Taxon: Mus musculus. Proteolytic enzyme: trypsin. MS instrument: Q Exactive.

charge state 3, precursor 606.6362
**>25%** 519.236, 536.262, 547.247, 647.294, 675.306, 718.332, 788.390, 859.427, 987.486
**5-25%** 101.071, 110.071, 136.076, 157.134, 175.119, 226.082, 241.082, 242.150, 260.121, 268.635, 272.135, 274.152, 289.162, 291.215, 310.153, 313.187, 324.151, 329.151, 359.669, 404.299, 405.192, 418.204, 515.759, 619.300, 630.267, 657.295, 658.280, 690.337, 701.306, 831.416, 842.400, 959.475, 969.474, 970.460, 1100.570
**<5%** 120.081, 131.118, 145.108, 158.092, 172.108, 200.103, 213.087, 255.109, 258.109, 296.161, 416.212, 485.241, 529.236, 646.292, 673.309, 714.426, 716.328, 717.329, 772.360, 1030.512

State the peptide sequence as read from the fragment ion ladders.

For the precursor at m/z 606.6362 in charge state 3+, the neutral mass is 1816.887 Da.

We read the y series from the C-terminus, starting from water plus a proton (19.018):
y1 175.119: +156.101 = R
y2 289.162: +114.043 = N
y3 418.204: +129.042 = E
y4 547.247: +129.043 = E
y5 675.306: +128.059 = Q
y6 788.390: +113.084 = L/I
y7 859.427: +71.037 = A
y8 987.486: +128.059 = Q
y9 1100.570: +113.084 = L/I
Difference between MH+ and the last y ion: 717.32 = a gap that this step does not resolve

Stepping through the b ions from the N-terminus, beginning from a proton (1.007):
b1 274.152: +273.145 = E with the terminal +144.10
b2 405.192: +131.040 = M
b3 519.236: +114.044 = N
b4 647.294: +128.058 = Q
b5 718.332: +71.038 = A
b6 831.416: +113.084 = L/I
b7 959.475: +128.059 = Q
b8 1030.512: +71.037 = A

We match the spectrum to (itraq4)-EMNQALQALQEENR, calculated mass 1816.886 Da. Note that the steps do not separate L from I.

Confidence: 99%
Fragment annotation: 101.071 imm Q | 145.108 whole tag | 158.092 y1-NH3 | 172.108 internal QA-CO | 175.119 y1 | 200.103 internal QA | 242.150 internal LQ | 258.109 internal QE | 272.135 y2-NH3 | 274.152 b1 | 289.162 y2 | 313.187 internal QAL | 329.151 y5-H2O²⁺ | 405.192 b2 | 418.204 y3 | 485.241 y8-H2O²⁺ | 519.236 b3 | 529.236 y4-H2O | 547.247 y4 | 619.300 a4 | 630.267 b4-NH3 | 647.294 b4 | 657.295 y5-H2O | 658.280 y5-NH3 | 675.306 y5 | 690.337 a5 | 701.306 b5-NH3 | 718.332 b5 | 788.390 y6 | 831.416 b6 | 842.400 y7-NH3 | 859.427 y7 | 959.475 b7 | 969.474 y8-H2O | 970.460 y8-NH3 | 987.486 y8 | 1030.512 b8 | 1100.570 y9